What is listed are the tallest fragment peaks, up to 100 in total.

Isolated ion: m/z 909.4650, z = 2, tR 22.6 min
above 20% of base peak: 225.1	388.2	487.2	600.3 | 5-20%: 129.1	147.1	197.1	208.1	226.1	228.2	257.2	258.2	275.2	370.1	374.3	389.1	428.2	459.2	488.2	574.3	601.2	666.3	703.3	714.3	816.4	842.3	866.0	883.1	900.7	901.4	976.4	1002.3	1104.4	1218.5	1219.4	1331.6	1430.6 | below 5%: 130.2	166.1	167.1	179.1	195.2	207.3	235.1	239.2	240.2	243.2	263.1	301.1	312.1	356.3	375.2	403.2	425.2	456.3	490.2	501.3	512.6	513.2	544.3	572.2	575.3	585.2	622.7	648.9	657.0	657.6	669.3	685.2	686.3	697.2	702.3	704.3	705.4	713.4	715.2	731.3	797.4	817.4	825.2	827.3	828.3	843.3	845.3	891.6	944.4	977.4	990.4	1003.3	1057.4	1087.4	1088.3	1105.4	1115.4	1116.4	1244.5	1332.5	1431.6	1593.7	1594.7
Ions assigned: y1 +K 147.1, y2 +Q 275.2, y3 +V 374.3, y5 +SL 574.3, y6 +E 703.3, y7 +I 816.4, y8 +C[Carbamidomethyl] 976.4, y9 +Q 1104.4, y10 +N 1218.5, y12 +VL 1430.6, y13 +Y 1593.7, b2 +SH 225.1, b3 +Y 388.2, b5 +VL 600.3, b6 +N 714.3, b7 +Q 842.3, b8 +C[Carbamidomethyl] 1002.3, b9 +I 1115.4, b10 +E 1244.5, y1-H2O 129.1, y2-H2O 257.2, y2-NH3 258.2, y3-H2O 356.3, b2-NH3 208.1, b3-H2O 370.1, b6-NH3 697.2, b7-NH3 825.2, a2 197.1, a4 459.2, a5 572.2, b4 or y4 487.2, b11 or y11 1331.6, precursor-H2O^2 900.7, precursor-NH3^2 901.4, y3 isotope 375.2, b3 isotope 389.1, y5 isotope 575.3, b5 isotope 601.2, y6 isotope 704.3, b6 isotope 715.2, y7 isotope 817.4, b7 isotope 843.3, y8 isotope 977.4, b8 isotope 1003.3, y9 isotope 1105.4, b9 isotope 1116.4, y10 isotope 1219.4, y12 isotope 1431.6, y13 isotope 1594.7
Putative IDs:
1) SHYVLNQC[Carbamidomethyl]IESLVQK [almost certain]
Mods: carbamidomethylation on C8
Calculated monoisotopic mass: 1816.9142 Da
Mass error: +0.7 ppm
Explained intensity: 78%
Bond coverage: 11 of 14
Organism: Drosophila melanogaster
Residues whose order the peaks leave open: S1-H2, V4-L5, S11-L12

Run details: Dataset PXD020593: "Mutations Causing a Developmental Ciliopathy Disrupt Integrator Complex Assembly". The study covers Drosophila melanogaster and Homo sapiens. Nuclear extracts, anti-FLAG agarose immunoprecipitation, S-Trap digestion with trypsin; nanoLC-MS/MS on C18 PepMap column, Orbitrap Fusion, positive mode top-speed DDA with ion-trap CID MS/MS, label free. Digestion was done with trypsin. The experiment used Orbitrap Fusion as its mass spectrometer. Low-resolution MS/MS; allow 0.5 m/z on fragment masses.